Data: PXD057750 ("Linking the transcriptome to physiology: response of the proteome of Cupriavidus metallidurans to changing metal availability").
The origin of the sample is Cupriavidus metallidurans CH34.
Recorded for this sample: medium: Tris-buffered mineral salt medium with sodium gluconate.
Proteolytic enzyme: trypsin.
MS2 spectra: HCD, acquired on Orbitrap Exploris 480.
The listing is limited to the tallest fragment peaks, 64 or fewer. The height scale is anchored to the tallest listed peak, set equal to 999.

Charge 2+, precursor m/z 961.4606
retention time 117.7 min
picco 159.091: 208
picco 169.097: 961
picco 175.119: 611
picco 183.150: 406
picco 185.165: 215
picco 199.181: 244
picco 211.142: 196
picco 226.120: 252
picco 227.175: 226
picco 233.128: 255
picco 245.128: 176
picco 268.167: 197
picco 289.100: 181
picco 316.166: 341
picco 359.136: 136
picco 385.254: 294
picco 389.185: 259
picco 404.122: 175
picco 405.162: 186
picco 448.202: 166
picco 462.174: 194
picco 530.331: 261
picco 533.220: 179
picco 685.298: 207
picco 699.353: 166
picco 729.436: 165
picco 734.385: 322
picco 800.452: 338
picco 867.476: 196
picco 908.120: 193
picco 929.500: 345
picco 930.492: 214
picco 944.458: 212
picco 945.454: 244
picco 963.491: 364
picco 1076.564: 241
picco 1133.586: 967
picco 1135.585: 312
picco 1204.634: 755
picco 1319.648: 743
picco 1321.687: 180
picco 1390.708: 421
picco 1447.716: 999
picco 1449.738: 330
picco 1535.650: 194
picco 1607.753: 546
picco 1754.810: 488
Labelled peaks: 169.097 [b2] | 175.119 [y1] | 289.100 [C(cam)GA internal] | 316.166 [b3] | 405.162 [PFC(cam) internal] | 530.331 [y4] | 533.220 [b5] | 729.436 [y6] | 800.452 [y7] | 929.500 [y8] | 1076.564 [y9] | 1133.586 [y10] | 1204.634 [y11]
Match: APFC(cam)GANAGFEAAQLLER
How sure: 99%
Mods: carbamidomethylation on C4
Molecular formula: C84H128N24O26S
Monoisotopic mass: 1920.9152 Da
Precursor mass error: -4.5 ppm
Matched intensity: 36%
Bonds covered: 11 of 17
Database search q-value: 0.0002
Protein match: DUF484 family protein (Rmet_0056, Q1LSD4)
Position in protein: 142-159
Protein's organism: Cupriavidus metallidurans